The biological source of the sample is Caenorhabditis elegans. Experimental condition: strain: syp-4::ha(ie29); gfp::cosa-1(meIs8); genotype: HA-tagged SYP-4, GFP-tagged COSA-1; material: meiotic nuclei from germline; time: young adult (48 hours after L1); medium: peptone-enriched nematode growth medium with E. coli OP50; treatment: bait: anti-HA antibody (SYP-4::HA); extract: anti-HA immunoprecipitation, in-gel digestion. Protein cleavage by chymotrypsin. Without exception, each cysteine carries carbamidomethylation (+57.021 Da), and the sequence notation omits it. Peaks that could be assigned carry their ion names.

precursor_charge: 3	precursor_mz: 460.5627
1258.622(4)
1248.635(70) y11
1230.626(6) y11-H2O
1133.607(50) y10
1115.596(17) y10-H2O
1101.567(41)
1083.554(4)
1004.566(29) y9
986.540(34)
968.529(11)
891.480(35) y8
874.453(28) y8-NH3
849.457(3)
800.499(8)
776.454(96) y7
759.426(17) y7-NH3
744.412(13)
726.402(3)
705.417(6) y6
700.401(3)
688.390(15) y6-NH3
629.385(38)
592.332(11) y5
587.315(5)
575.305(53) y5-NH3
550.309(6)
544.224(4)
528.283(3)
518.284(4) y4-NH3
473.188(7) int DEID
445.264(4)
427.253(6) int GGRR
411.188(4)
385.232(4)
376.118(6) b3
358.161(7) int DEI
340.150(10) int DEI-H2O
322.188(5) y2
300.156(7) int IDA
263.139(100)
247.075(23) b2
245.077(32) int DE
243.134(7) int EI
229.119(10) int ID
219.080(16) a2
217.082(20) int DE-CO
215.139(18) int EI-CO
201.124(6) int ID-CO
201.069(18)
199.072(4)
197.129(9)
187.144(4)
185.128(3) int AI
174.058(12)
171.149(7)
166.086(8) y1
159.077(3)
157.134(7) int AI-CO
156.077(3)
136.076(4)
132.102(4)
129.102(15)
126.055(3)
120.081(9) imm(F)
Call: MDEIDAIGGRRF
Est. probability: 0.99
PTMs: none
Molecular formula: C58H94N18O19S
Precursor mass error: -0.0 ppm
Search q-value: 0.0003
Protein match: Probable 26S proteasome regulatory subunit 10B (rpt-4, O17071)
Measured neutral mass: 1378.666 Da